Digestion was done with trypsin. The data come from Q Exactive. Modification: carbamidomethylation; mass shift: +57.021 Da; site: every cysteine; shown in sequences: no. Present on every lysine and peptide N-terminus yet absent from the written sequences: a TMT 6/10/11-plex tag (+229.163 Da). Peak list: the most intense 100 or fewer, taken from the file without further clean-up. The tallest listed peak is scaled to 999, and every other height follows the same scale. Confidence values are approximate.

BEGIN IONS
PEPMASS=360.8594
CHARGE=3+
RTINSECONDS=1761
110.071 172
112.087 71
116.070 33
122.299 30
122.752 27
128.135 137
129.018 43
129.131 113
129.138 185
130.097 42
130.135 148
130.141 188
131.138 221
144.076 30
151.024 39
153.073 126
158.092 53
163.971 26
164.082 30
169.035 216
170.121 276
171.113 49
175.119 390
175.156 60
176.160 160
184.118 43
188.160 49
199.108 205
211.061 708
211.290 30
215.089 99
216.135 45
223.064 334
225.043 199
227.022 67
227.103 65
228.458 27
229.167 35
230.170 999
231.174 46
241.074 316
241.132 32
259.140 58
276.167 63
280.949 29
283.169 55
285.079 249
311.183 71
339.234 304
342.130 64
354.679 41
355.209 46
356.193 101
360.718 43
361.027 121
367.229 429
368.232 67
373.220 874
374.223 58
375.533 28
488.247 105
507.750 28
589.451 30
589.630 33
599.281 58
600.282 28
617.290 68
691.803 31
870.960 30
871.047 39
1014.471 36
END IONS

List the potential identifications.
HPEDPTR
Probability correct: 99%

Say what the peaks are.
y1 175.12, y2 276.17, y3 373.22, y4 488.25, y5 617.29, b1 367.23, b1^2+ 184.12, b4^2+ 354.68, y1-NH3 158.09, y2-NH3 259.14, y3-H2O 355.21, y3-NH3 356.19, y5-H2O 599.28, a1 339.23, int PED 342.13, imm H 110.07, imm R-NH3 112.09, tag ion 230.17, reporter ion 128.14, reporter ion 129.13, reporter ion 129.14, reporter ion 130.14, reporter ion 130.14, reporter ion 131.14, tag ion 13C 231.17, b1 13C 368.23, y3 13C 374.22, y5-H2O 13C 600.28

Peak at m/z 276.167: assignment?
The ion y2 accounts for m/z 276.167: the last 2 residues (TR), charge 1+.